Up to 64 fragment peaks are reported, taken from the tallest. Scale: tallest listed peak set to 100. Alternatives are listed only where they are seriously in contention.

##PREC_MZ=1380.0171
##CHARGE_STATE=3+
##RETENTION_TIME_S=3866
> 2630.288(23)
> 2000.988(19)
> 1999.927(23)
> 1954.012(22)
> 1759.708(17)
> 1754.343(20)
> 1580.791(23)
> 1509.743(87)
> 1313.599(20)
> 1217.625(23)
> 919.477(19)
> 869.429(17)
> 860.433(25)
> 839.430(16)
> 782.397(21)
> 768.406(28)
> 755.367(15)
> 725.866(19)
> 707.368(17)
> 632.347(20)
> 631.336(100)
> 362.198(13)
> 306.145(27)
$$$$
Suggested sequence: [Carbamidomethyl]-TFPSVRQSSGLYSLSSVVSVTSSSQPVTC[Carbamidomethyl]NVAHPATNTK
Match confidence: 30%
Peaks accounted for:
- 306.145: b2
- 362.198: y3
- 631.336: y6
- 725.866: b13-NH3²⁺
- 755.367: y14²⁺
- 768.406: y7
- 782.397: b14-NH3²⁺
- 839.430: y8
- 869.429: b16-NH3²⁺
- 1217.625: b11
- 1313.599: y12
- 1509.743: y14
- 1580.791: b14
- 1754.343: b33²⁺
- 1999.927: y19

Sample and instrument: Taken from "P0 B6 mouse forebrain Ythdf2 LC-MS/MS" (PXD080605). Taxon: Mus musculus. The protease used was trypsin. Instrument: Q Exactive Plus; fragmentation: HCD.